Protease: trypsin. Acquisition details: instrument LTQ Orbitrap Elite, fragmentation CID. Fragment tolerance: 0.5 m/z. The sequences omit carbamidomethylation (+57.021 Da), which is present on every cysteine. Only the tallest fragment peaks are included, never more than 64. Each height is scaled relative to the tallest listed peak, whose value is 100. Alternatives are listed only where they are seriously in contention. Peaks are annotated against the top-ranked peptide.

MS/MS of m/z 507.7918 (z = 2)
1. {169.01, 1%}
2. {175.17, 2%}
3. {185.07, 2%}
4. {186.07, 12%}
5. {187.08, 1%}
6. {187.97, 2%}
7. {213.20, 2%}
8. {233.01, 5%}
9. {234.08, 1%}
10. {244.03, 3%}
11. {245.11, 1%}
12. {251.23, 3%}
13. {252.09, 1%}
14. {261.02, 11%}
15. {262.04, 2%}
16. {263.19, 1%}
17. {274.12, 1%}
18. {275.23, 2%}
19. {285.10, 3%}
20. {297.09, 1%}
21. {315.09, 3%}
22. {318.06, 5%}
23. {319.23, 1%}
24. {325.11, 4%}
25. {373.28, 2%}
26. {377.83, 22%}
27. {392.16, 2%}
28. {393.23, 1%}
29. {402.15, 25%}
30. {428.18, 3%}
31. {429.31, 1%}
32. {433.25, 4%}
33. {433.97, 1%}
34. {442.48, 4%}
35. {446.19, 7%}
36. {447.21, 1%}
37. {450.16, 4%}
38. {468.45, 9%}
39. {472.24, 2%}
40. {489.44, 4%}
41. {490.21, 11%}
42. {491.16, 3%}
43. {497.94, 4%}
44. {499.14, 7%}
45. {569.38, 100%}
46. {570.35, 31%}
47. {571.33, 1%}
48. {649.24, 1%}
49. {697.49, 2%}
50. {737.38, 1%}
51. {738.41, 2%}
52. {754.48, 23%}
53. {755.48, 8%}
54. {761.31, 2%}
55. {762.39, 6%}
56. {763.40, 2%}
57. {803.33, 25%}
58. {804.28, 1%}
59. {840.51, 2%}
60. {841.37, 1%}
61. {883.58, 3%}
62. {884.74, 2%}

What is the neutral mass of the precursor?
Neutral mass: 1013.569 Da; formula: (m/z − 1.00728) × 2.

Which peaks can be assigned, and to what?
[(175.17, "y1"), (233.01, "a2"), (244.03, "b2-NH3"), (261.02, "b2"), (285.10, "y5^2+"), (318.06, "b3"), (377.83, "y7^2+"), (428.18, "b4-H2O"), (429.31, "b4-H2O isotope"), (442.48, "y8^2+"), (446.19, "b4"), (447.21, "b4 isotope"), (472.24, "y4"), (569.38, "y5"), (570.35, "y5 isotope"), (754.48, "y7"), (755.48, "y7 isotope"), (883.58, "y8"), (884.74, "y8 isotope")]

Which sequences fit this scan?
#1 MEGKPVVVR	firm

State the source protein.
Phosphoenolpyruvate-protein phosphotransferase (HNR31_000980, A0A7W0BY37), residues 325 to 333.